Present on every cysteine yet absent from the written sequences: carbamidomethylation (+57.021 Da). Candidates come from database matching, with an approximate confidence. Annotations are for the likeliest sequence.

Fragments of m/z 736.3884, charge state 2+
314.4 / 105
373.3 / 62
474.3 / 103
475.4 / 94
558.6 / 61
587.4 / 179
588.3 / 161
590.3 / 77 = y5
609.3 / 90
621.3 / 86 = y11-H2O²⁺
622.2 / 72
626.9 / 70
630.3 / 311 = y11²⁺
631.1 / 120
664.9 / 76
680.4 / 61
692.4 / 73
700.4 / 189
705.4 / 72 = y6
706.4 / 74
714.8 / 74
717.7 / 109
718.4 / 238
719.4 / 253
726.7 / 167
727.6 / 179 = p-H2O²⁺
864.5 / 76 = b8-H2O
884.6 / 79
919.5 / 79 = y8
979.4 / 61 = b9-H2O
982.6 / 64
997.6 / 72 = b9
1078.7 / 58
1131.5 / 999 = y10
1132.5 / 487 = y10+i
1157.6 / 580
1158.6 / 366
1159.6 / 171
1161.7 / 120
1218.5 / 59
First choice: LVKPDLTDDNVDK (0.99)
Mods: none; Precursor error: +3.8 ppm; Share of listed intensity explained: 39%; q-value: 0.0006; Organism: Myxococcus xanthus; Measured neutral mass: 1470.762 Da; Peptide ends: one end was not made by the enzyme; Residues the ladder does not order: L1-V2, P4-D5, L6-T7, N10-K13

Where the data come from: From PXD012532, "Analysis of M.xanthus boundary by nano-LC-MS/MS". Origin (species): Myxococcus xanthus DK 1622. Experimental condition: strain: DK1622; material: colony cells from interaction zone; medium: CTT agar (1.5%); pairing: wild type with wild type (non-boundary); genotype: wild type. Protein cleavage by trypsin. Instrument and fragmentation method: LTQ Orbitrap Velos, CID. The fragment scans are low resolution (about ±0.5 m/z).